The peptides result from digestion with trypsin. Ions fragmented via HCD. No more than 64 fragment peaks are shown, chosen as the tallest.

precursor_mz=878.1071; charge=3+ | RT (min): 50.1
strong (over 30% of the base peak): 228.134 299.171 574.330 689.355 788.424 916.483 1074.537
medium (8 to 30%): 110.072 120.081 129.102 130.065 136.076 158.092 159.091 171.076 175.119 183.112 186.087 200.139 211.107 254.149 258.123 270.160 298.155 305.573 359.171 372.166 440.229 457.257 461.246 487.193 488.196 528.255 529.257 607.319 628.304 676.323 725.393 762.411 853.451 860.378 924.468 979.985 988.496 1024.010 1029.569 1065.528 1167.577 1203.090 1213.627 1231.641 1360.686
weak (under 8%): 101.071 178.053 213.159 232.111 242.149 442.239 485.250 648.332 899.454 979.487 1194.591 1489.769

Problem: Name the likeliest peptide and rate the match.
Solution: INAWTAQSNSAKEW[+15.9949]LQVDLGTQR, probability 0.90

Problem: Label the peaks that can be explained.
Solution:
m/z 101.071: immonium Q
m/z 158.092: y1-NH3+
m/z 159.091: immonium W
m/z 175.119: y1+
m/z 186.087: int. NA
m/z 200.139: a2+
m/z 211.107: b2-NH3+
m/z 228.134: b2+
m/z 242.149: int. LQ
m/z 258.123: int. AW
m/z 299.171: b3+
m/z 359.171: int. AWT
m/z 372.166: int. NAW
m/z 457.257: a4+
m/z 461.246: y4+
m/z 485.250: b4+
m/z 574.330: y5+
m/z 607.319: y10-H2O++
m/z 628.304: b12-NH3++
m/z 689.355: y6+
m/z 788.424: y7+
m/z 899.454: y8-NH3+
m/z 916.483: y8+
m/z 924.468: y16++
m/z 979.487: y17-H2O++
m/z 979.985: y17-NH3++
m/z 988.496: y17++
m/z 1024.010: y18++
m/z 1029.569: y9+
m/z 1065.528: y19-H2O++
m/z 1074.537: y19++
m/z 1167.577: y20++
m/z 1194.591: y21-NH3++
m/z 1203.090: y21++
m/z 1213.627: y10-H2O+
m/z 1231.641: y10+
m/z 1360.686: y11+

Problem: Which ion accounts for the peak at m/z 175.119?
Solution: At m/z 175.119 the ion is y1+, which denotes the last residue (R), charge 1+.

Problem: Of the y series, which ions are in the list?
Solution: y1, y4, y5, y6, y7, y8, y9, y10, y11, y16, y17, y18, y19, y20 and y21.